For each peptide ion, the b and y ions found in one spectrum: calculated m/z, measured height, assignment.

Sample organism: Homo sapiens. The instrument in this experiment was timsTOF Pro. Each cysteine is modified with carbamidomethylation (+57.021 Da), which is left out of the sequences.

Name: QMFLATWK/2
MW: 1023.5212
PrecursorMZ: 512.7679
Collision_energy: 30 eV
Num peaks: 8
260.1064 999 b(2)+
333.1921 577 y(2)+
407.1747 549 b(3)+
434.2398 697 y(3)+
505.2769 830 y(4)+
618.3610 612 y(5)+
765.4294 872 y(6)+
896.4698 612 y(7)+

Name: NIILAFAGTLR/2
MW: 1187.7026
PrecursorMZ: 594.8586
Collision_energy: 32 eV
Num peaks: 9
228.1343 670 b(2)+
341.2183 597 b(3)+
446.2722 543 y(4)+
517.3093 657 y(5)+
525.3395 838 b(5)+
664.3777 999 y(6)+
735.4148 563 y(7)+
848.4988 154 y(8)+
961.5829 429 y(9)+

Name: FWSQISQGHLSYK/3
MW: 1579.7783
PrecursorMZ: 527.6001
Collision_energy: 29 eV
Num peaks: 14
334.1550 316 b(2)+
397.2082 462 y(3)+
421.1870 452 b(3)+
510.2922 368 y(4)+
516.7773 462 y(9)++
624.3226 561 y(11)++
647.3511 250 y(5)+
704.3726 999 y(6)+
717.8437 843 b(12)++
749.3617 349 b(6)+
832.4312 278 y(7)+
919.4632 919 y(8)+
1032.5472 957 y(9)+
1247.6378 368 y(11)+

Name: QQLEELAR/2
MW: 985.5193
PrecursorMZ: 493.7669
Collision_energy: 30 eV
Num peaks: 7
359.2401 268 y(3)+
370.2085 186 b(3)+
488.2827 475 y(4)+
617.3253 999 y(5)+
730.4094 955 y(6)+
812.4149 399 b(7)+
858.4680 239 y(7)+

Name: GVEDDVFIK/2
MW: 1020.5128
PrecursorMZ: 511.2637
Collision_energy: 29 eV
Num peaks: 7
260.1969 300 y(2)+
407.2653 151 y(3)+
506.3337 311 y(4)+
516.1936 329 b(5)+
621.3607 549 y(5)+
736.3876 999 y(6)+
865.4302 832 y(7)+

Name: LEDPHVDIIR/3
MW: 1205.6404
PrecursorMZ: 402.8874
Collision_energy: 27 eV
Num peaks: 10
243.1339 315 b(2)+
288.2030 292 y(2)+
376.7243 945 y(6)++
401.2871 396 y(3)+
425.2507 469 y(7)++
516.3140 350 y(4)+
615.3824 999 y(5)+
752.4413 369 y(6)+
849.4941 446 y(7)+
964.5211 254 y(8)+

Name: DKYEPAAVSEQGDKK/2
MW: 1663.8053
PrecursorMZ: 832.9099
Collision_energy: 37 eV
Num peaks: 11
275.2078 773 y(2)+
407.1925 975 b(3)+
447.2562 999 y(4)+
536.2351 583 b(4)+
775.3621 868 b(7)+
791.3893 928 y(7)+
874.4305 868 b(8)+
890.4578 820 y(8)+
1090.5051 725 b(10)+
1129.5848 642 y(11)+
1421.6907 428 y(13)+

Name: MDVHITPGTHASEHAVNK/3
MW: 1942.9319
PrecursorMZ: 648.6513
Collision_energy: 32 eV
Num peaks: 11
247.0747 424 b(2)+
360.2242 221 y(3)+
483.2020 99 b(4)+
496.7491 316 y(9)++
568.3202 999 y(5)+
575.7836 251 y(11)++
580.7795 484 b(11)++
624.3100 420 y(12)++
757.3463 307 b(14)++
952.4557 169 b(9)+
992.4908 87 y(9)+

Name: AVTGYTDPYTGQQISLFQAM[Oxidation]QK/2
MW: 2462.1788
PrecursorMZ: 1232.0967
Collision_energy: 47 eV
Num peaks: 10
493.2439 877 y(4)+
621.3025 999 y(5)+
708.3199 801 b(7)+
768.3709 547 y(6)+
881.4550 829 y(7)+
968.4360 641 b(9)+
968.4870 735 y(8)+
1069.4836 415 b(10)+
1382.6223 490 b(13)+
1495.7063 613 b(14)+

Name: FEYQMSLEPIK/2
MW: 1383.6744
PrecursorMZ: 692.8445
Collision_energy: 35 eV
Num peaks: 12
277.1183 252 b(2)+
357.2496 420 y(3)+
440.1816 420 b(3)+
486.2922 282 y(4)+
599.3763 349 y(5)+
686.4083 750 y(6)+
699.2807 316 b(5)+
786.3127 238 b(6)+
817.4488 999 y(7)+
945.5074 449 y(8)+
1108.5707 338 y(9)+
1237.6133 423 y(10)+

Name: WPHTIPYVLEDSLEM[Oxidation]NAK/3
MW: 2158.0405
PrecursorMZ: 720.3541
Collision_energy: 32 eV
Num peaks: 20
366.6950 999 b(6)++
479.2282 811 y(4)+
522.2460 266 b(4)+
583.2739 605 y(10)++
608.2708 502 y(5)+
618.8242 545 b(10)++
635.3300 605 b(5)+
676.3377 357 b(11)++
719.8537 648 b(12)++
721.3549 388 y(6)+
732.3828 381 b(6)+
808.3869 769 y(7)+
895.4461 321 b(7)+
923.4139 533 y(8)+
971.4562 309 b(16)++
994.5145 406 b(8)+
1052.4564 630 y(9)+
1107.5986 260 b(9)+
1165.5405 375 y(10)+
1264.6089 54 y(11)+